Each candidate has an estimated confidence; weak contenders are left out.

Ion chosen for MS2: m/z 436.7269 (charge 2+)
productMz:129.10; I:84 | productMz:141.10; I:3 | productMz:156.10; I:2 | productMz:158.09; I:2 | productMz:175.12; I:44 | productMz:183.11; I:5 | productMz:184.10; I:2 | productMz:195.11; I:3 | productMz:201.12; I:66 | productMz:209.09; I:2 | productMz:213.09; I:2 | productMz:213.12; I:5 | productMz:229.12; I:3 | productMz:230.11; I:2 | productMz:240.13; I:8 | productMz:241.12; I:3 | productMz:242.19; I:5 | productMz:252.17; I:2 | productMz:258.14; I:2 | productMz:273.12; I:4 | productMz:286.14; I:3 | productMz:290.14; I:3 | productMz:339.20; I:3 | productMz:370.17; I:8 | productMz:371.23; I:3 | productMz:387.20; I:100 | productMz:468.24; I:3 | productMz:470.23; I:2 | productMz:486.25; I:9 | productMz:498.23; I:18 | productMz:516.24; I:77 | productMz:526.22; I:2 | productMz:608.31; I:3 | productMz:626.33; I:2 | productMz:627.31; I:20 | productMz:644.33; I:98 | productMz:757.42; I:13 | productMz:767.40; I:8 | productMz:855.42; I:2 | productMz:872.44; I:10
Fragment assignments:
175.12  y1+
290.14  y2+
387.20  y3+
516.24  y4+
644.33  y5+
757.42  y6+
229.12  b2+
486.25  b4+
158.09  y1-NH3+
273.12  y2-NH3+
370.17  y3-NH3+
498.23  y4-H2O+
626.33  y5-H2O+
627.31  y5-NH3+
339.20  b3-H2O+
468.24  b4-H2O+
201.12  a2+
872.44  p+
213.09  int PD
240.13  int KE-H2O
242.19  int LK
258.14  int KE
371.23  int LKE
470.23  int KEPD
Peptide matches:
* DLKEPDR	0.99
Elemental formula: C36H61N11O14; Monoisotopic mass: 871.4399 Da; Mass error: -0.8 ppm; Explained intensity: 80%; Cleavages seen: 6 of 6; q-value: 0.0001; Order not shown by the fragments: none

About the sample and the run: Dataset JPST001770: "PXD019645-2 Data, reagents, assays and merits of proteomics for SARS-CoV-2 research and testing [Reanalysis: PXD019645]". The digestion used trypsin. The instrument in this experiment was Orbitrap Fusion Lumos.